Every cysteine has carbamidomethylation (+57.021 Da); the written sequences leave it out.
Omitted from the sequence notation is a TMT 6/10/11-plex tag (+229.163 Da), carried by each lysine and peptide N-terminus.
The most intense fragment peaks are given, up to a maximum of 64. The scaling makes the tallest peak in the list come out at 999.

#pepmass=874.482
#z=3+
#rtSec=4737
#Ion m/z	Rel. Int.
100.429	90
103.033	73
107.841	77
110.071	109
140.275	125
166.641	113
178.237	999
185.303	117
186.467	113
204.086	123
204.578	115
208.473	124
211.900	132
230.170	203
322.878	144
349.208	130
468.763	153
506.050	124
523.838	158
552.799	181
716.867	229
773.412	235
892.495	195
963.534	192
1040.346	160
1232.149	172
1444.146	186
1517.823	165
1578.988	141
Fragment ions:
892.495 → y9
963.534 → y10
552.799 → b6++
716.867 → b10++
773.412 → b11++
230.170 → intact tag
Likeliest peptide: DSGEKEPSSGLLAPQGPLGAPR
Estimated probability: 60%
Observed mass: 2620.424 Da

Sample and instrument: Sample source (organism): Felis catus. Conditions of this sample: material: kidney medulla. Proteolytic enzyme: trypsin. Source instrument: Orbitrap Fusion Lumos.